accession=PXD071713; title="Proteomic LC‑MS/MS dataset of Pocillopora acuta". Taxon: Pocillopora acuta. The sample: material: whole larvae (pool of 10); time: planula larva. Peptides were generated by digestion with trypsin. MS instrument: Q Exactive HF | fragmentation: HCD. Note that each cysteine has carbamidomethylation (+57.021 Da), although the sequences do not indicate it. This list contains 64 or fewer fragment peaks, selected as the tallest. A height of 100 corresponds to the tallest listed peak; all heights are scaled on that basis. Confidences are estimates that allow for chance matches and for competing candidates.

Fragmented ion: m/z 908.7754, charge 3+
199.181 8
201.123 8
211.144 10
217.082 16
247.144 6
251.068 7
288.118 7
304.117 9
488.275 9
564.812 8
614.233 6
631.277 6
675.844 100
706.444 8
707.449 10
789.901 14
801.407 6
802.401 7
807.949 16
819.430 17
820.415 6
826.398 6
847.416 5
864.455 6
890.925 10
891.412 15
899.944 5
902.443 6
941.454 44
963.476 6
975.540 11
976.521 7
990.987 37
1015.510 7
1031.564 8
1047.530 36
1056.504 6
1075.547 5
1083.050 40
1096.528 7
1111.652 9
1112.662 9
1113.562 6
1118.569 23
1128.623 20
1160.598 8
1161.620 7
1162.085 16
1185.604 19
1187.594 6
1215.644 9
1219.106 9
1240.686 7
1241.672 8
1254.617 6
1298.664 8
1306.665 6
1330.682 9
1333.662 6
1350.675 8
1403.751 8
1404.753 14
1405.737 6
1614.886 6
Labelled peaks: y7 (819.43) | y8 (975.54) | y8 2+ (488.28) | y11 (1350.68) | y11 2+ (675.84) | y13 2+ (789.90) | y14 2+ (847.42) | y15 2+ (890.93) | y16 2+ (941.45) | y17 2+ (990.99) | y18 2+ (1047.53) | y19 2+ (1083.05) | y20 2+ (1118.57) | y21 2+ (1162.09) | y22 2+ (1219.11) | y23 2+ (1254.62) | b2 (217.08) | b3 (288.12) | y11-NH3 (1333.66) | b9-NH3 (826.40) | int VT (201.12) | int TSD (304.12)
What it could be:
1. TDANSAALVTSDIDPYDRPFLTGER	confident, 99%
Elemental formula: C117H182N32O43
Calculated mass: 2723.3039 Da
Backbone bonds with an ion: 14 of 24
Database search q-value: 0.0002
Protein: isocitrate lyase (PMEA_00025214, A0AAU9XKU0)
Position in protein: 216-240
Residues whose order the peaks leave open: T1-D2, I13-D14, P15-D17, P19-R25